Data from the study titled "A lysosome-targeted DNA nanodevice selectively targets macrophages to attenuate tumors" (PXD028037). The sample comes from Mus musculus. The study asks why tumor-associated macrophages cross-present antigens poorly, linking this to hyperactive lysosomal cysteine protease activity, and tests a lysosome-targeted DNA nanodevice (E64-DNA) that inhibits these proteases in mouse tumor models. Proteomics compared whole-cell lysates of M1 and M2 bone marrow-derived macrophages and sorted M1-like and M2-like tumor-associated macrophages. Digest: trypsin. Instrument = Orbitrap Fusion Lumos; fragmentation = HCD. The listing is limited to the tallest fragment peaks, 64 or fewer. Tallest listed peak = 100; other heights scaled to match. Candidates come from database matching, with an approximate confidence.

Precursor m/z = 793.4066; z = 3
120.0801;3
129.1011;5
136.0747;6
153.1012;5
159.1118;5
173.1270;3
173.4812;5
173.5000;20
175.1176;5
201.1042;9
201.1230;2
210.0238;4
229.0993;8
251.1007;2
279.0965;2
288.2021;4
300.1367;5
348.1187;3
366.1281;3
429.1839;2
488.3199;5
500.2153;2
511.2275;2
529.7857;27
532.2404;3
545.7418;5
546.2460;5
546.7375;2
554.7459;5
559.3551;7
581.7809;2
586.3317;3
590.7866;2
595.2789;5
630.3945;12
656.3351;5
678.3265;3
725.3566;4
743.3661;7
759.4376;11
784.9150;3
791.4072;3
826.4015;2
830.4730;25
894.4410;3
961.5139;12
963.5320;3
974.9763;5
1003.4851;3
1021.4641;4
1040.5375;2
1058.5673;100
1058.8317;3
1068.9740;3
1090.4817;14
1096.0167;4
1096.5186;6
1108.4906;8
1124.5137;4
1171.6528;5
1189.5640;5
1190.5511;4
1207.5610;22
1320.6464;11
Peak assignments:
175.1176  y1 +R
288.2021  y2 +I
488.3199  y4 +SI
559.3551  y5 +A
630.3945  y6 +A
759.4376  y7 +E
830.4730  y8 +A
961.5139  y9 +M
1058.5673  y10 +P
529.7857  y10(2+)
1171.6528  y11 +I
586.3317  y11(2+)
656.3351  b6
743.3661  b7 +S
1021.4641  b9 +YD
511.2275  b9(2+)
1108.4906  b10 +S
554.7459  b10(2+)
1207.5610  b11 +V
1320.6464  b12 +I
120.0801  b2-H2O(2+)
725.3566  b7-H2O
1090.4817  b10-H2O
545.7418  b10-H2O(2+)
1189.5640  b11-H2O
595.2789  b11-H2O(2+)
173.1270  int(LS-CO)
201.1042  int(PM-CO)
201.1230  int(LS)
229.0993  int(PM)
251.1007  int(SY)
279.0965  int(YD)
300.1367  int(PMA)
348.1187  int(SYD-H2O)
366.1281  int(SYD)
500.2153  int(PMAEA)
136.0747  imm. Y
546.2460  b10-H2O(2+) 13C
Call: KQGDNLSYDSVIPMAEAASIIR, probability 0.99
Modifications: none; Calculated mass: 2377.1948 Da; Precursor mass error: +1.3 ppm; Intensity explained: 77%; Bonds covered: 14 of 21; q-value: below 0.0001; Source protein: Integrin alpha-X (Itgax, Q9QXH4); Residues: 263-284; Protein's organism: Mus musculus; Neutral mass: 2377.198 Da; Order taken from the database: K1-L6, Y8-D9, S19-I20